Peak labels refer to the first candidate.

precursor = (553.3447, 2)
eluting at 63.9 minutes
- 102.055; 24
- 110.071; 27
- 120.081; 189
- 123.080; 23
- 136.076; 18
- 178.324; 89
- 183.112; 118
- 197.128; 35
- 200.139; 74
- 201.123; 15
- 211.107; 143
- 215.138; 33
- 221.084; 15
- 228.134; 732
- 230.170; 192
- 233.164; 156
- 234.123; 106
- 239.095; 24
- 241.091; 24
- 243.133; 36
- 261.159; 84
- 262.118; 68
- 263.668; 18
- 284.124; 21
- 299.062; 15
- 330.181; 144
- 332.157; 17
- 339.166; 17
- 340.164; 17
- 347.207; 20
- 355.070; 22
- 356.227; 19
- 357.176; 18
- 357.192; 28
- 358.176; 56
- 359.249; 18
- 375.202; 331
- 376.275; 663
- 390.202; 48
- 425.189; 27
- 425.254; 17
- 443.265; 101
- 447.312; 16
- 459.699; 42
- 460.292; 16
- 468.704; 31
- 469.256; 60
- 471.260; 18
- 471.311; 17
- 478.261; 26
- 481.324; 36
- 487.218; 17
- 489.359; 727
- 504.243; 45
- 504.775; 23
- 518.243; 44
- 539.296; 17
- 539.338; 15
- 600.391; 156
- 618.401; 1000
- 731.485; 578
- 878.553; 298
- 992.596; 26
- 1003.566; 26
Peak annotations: 618.40 is y3; 228.13 is b2; 489.36 is y2; 376.28 is y1; 731.49 is y4; 375.20 is b3; 878.55 is y5; 230.17 is tag ion; 120.08 is immonium F; 600.39 is y3-18; 233.16 is internal FL-28; 211.11 is b2-17; 234.12 is internal NF-28; 261.16 is internal FL; 200.14 is a2; 262.12 is internal NF; 358.18 is b3-17; 390.20 is internal FLE; 504.24 is internal NFLE; 243.13 is internal LE; 215.14 is internal LE-28; 357.19 is b3-18; 992.60 is y6; 102.06 is immonium E; 347.21 is a3; 359.25 is y1-17; 471.26 is b4-17
Best match: LNFLEIK[+229.1629] (confidence 0.99)
Mods: a TMT 6/10/11-plex tag on K7; Elemental formula: C50[13C]4H89N10[15N]O13; Precursor mass error: +0.2 ppm; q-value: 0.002; Measured neutral mass: 1104.675 Da; Residues whose order the peaks leave open: none

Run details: The sample comes from Mus musculus. The digest was prepared with trypsin. Data were collected on Orbitrap Fusion Lumos.